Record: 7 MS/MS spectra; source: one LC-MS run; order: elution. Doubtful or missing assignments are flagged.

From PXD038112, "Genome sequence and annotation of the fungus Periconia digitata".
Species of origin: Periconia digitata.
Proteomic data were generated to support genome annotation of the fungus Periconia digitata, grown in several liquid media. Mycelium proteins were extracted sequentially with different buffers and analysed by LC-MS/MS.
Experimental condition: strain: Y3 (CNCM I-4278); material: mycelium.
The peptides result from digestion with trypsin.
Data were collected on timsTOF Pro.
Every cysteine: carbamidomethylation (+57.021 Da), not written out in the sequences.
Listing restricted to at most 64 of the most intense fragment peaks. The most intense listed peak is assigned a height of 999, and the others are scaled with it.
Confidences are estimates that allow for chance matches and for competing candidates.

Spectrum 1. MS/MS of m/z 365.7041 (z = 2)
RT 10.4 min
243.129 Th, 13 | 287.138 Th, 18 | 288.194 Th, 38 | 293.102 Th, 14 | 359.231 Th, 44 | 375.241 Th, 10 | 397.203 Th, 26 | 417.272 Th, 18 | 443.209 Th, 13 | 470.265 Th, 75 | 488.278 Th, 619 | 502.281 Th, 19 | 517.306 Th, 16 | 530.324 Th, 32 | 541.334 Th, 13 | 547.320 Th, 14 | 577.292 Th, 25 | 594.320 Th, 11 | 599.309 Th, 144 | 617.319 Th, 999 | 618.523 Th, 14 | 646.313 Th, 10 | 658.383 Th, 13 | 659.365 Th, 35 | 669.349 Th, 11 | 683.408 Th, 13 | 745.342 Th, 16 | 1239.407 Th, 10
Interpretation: IEEAVGL, 99%
Protein's organism: Periconia digitata | Specificity: one end was not made by the enzyme
Annotated peaks:
288.194,y3
359.231,y4
488.278,y5
617.319,y6
599.309,b6
470.265,y5-H2O

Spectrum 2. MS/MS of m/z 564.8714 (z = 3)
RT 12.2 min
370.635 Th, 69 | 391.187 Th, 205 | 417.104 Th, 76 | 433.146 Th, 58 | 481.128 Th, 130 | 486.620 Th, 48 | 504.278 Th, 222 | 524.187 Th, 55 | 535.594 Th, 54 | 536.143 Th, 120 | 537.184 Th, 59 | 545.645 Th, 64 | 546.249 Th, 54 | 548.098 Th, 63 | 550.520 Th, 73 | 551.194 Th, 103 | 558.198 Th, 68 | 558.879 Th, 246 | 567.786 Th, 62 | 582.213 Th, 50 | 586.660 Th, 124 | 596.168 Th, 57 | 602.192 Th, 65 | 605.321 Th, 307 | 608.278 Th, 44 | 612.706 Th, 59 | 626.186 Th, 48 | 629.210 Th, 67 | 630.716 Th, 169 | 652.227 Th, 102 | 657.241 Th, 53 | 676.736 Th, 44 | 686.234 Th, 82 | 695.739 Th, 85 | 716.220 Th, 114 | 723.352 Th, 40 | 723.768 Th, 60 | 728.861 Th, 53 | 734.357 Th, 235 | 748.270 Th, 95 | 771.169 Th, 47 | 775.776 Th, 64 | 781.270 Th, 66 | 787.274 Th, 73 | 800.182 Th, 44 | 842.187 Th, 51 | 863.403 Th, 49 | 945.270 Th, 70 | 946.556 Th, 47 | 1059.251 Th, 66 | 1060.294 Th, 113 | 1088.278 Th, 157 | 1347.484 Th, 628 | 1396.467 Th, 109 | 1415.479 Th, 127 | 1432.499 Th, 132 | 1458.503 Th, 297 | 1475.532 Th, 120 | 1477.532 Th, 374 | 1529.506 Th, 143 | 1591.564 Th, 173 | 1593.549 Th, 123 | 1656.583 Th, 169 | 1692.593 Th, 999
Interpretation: TDEGETSGEETIESR and an iron(III) ion in place of three protons (+52.911 Da), position not fixed by the fragments, 90%
Protein's organism: Periconia digitata
Annotated peaks:
391.187,y3
504.278,y4
605.321,y5
734.357,y6
863.403,y7
1347.484,y12
1591.564,y14
1088.278,b10
546.249,y10-NH3^2
1458.503,y13-H2O
787.274,y14-H2O^2
558.879,p-H2O^3
1692.593,p

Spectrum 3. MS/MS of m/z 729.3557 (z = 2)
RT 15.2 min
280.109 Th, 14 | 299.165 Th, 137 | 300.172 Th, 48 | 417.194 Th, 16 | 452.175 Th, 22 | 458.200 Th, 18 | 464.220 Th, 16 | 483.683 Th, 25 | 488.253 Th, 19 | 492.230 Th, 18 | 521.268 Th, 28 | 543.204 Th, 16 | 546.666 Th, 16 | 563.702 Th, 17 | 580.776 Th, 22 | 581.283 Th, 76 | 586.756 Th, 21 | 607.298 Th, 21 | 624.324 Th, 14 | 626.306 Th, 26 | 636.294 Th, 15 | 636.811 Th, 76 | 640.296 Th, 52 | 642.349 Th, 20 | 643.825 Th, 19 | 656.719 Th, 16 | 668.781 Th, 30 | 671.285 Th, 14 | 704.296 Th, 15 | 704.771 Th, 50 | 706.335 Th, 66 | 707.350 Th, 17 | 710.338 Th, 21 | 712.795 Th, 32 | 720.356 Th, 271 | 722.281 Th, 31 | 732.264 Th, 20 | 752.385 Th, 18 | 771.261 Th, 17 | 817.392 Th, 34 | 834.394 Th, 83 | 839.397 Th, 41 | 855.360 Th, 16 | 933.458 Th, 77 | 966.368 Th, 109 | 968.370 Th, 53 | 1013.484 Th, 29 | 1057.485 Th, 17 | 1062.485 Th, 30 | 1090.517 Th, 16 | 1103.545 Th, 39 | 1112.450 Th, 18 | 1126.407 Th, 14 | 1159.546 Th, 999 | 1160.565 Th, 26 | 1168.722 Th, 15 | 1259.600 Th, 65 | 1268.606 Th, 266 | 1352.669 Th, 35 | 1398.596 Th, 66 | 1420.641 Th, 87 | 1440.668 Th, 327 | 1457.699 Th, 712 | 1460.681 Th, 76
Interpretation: QGIPEVQANESASK, 80%
Annotated peaks:
706.335,y7
834.394,y8
933.458,y9
1062.485,y10
1159.546,y11
636.811,y12^2
299.165,b3
624.324,b6
752.385,b7
607.298,b6-NH3
720.356,p-H2O^2
1457.699,p

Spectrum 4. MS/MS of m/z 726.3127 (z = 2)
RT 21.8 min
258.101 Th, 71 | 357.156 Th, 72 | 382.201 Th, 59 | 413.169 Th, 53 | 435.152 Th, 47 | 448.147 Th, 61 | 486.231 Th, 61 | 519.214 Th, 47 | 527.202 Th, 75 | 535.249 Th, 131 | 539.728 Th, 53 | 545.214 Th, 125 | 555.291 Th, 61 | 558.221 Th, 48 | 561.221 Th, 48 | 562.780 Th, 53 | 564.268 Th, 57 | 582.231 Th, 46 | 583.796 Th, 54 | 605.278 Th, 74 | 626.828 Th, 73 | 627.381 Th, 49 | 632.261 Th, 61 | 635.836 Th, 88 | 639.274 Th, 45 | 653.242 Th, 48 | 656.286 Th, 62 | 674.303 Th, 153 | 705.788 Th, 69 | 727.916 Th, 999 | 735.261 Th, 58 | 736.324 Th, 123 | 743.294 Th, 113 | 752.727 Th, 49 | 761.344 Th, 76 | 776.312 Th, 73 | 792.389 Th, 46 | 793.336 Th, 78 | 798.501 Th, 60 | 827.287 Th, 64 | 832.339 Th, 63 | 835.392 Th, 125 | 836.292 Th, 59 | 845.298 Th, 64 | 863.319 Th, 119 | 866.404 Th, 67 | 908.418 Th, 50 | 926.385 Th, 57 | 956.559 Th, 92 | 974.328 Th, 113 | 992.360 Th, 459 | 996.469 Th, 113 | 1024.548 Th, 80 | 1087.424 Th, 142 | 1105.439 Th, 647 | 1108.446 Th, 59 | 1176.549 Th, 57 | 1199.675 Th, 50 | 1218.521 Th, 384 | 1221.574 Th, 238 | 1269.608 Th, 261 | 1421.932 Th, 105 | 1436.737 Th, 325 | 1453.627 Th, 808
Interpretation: EQSEACGTEIISQ, 75%
Annotated peaks:
545.214,b5
863.319,b8
992.360,b9
1105.439,b10
1218.521,b11
527.202,b5-H2O
845.298,b8-H2O
974.328,b9-H2O
1087.424,b10-H2O
448.147,int. SEAC

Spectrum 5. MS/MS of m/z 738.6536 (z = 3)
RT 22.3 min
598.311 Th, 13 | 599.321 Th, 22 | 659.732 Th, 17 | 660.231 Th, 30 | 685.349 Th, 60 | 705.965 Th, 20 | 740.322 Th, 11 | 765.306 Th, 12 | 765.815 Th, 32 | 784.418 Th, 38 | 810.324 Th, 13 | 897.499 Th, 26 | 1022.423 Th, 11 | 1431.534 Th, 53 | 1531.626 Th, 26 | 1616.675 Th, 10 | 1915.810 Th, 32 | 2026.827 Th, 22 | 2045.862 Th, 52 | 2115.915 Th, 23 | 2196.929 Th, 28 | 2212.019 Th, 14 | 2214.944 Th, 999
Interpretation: VAEGEDSHGGPVELVSPPADAK with an iron(III) ion in place of three protons (+52.911 Da); the site is not settled, 40%
Annotated peaks:
598.311,y6
685.349,y7
784.418,y8
897.499,y9
1022.423,y20^2
765.306,b15^2
2026.827,y20-NH3

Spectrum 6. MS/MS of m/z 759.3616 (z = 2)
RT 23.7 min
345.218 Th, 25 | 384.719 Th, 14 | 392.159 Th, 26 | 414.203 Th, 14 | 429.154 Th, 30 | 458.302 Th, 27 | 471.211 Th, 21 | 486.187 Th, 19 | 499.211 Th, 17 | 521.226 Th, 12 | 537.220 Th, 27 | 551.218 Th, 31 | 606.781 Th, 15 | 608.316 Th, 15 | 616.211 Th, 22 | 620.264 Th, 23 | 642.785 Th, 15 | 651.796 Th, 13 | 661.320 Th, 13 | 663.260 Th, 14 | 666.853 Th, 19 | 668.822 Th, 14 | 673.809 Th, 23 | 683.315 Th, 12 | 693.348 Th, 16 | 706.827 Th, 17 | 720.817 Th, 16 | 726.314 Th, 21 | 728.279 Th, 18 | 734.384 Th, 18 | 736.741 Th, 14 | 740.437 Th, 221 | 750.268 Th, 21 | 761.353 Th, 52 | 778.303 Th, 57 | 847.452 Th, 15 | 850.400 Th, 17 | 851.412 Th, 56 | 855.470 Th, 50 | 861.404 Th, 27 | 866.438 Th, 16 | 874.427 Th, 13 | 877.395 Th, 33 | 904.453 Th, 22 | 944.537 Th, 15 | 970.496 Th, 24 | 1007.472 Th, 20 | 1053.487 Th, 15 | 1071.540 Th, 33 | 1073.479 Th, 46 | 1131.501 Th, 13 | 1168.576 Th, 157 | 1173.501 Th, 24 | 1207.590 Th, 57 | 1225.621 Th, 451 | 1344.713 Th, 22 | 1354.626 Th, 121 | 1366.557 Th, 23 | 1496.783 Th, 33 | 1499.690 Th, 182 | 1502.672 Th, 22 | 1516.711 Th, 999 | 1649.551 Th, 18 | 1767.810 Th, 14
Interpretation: YEGPTDDPNAIGIR, 99%
Protein's organism: Periconia digitata | Specificity: one end was not made by the enzyme
Annotated peaks:
345.218,y3
458.302,y4
740.437,y7
855.470,y8
970.496,y9
1071.540,y10
1168.576,y11
1225.621,y12
663.260,b6
778.303,b7
1173.501,b11
1207.590,y12-H2O
668.822,y13-H2O^2

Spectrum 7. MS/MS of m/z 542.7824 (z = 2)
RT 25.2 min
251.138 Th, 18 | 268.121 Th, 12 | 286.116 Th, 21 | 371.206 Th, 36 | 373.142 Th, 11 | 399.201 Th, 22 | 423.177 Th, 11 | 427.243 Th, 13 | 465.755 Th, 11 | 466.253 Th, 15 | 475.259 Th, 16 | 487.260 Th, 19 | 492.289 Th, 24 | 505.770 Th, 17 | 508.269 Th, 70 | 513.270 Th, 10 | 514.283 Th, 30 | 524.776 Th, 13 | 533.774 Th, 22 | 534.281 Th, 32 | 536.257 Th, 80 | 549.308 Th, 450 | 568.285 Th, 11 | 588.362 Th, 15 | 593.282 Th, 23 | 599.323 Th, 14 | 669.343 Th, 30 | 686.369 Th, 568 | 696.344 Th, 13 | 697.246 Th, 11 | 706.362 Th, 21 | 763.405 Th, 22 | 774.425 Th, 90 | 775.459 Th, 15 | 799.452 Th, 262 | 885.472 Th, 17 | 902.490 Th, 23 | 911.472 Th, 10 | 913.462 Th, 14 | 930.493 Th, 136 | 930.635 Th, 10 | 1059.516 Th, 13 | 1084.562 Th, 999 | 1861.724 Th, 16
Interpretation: GPMLHGLFGR, 99%
Protein's organism: Periconia digitata | Specificity: one end was not made by the enzyme
Annotated peaks:
492.289,y4
549.308,y5
686.369,y6
799.452,y7
930.493,y8
465.755,y8^2
514.283,y9^2
286.116,b3
399.201,b4
536.257,b5
593.282,b6
706.362,b7
475.259,y4-NH3
669.343,y6-NH3
913.462,y8-NH3
505.770,y9-NH3^2
371.206,a4
508.269,a5
533.774,p-H2O^2
534.281,p-NH3^2
1084.562,p